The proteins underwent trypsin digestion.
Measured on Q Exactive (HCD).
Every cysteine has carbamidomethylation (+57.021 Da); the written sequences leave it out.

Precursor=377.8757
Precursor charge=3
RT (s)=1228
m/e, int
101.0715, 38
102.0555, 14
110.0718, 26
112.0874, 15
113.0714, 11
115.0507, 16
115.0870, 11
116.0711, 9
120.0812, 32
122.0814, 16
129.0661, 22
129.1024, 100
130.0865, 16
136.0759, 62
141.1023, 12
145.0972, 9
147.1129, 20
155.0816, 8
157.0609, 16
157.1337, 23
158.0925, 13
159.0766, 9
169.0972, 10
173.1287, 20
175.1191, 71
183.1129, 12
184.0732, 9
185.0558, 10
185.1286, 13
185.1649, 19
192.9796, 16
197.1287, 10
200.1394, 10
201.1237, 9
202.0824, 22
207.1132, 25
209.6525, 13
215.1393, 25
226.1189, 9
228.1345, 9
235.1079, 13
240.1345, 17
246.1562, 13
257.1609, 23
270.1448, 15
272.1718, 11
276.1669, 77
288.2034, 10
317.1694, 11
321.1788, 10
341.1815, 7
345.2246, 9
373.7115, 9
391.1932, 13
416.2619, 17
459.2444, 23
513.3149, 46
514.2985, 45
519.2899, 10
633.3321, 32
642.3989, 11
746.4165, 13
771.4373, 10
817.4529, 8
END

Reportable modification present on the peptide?
No.

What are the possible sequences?
SNLAINKDTR
Conf.: near certain, 99%

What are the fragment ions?
imm. R-NH3 = 112.0874, y_1-NH3 = 158.0925, y_1 = 175.1191, b_2-H2O = 184.0732, b_2-NH3 = 185.0558, b_2 = 202.0824, y_2 = 276.1669, y_5++ = 317.1694, y_6++ = 373.7115, y_3 = 391.1932, y_4 = 519.2899, y_5 = 633.3321, y_6 = 746.4165, y_7 = 817.4529

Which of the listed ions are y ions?
y1, y2, y3, y4, y5, y6 and y7.

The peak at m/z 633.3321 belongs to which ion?
m/z 633.3321 is identified as y_5, representing the last 5 residues (NKDTR), charge 1+.